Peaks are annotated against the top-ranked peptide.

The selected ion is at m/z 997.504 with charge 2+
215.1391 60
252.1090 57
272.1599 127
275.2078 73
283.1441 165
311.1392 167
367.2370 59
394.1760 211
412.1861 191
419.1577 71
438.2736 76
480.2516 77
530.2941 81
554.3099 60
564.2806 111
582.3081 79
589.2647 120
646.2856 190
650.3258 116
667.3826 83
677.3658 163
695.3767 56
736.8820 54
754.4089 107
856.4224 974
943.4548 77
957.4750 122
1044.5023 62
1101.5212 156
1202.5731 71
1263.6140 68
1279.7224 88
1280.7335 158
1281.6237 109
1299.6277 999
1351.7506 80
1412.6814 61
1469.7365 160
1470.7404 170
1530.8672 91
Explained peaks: 275.2078 y2; 438.2736 y3; 589.2647 y4; 646.2856 y5; 856.4224 y7; 957.4750 y8; 1044.5023 y9; 1101.5212 y10; 1202.5731 y11; 1299.6277 y12; 1469.7365 y14; 311.1392 b2; 412.1861 b3; 695.3767 b6; 1281.6237 y12-H2O; 394.1760 b3-H2O; 564.2806 b5-H2O; 677.3658 b6-H2O; 283.1441 a2; 667.3826 a6; 215.1391 internal TL; 272.1599 internal TLG; 419.1577 internal PLGC(+47.98); 1470.7404 y14 iso1
Peptide matches:
1) YFTLGLPTGSTPLGC(+47.98)YKK - 90%
Elemental formula: C91H140N20O28S | Explained intensity: 78% | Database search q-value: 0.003 | Measured neutral mass: 1992.993 Da | Order not shown by the fragments: Y1-F2, G5-L6, P12-L13

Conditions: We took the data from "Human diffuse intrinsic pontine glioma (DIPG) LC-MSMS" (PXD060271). The sample derives from Homo sapiens. Sample conditions: material: cells; extract: anti-Flag immunoprecipitation. Enzymatic digestion was performed using trypsin. The measurements used Q Exactive HF as the mass spectrometer and HCD for fragmentation.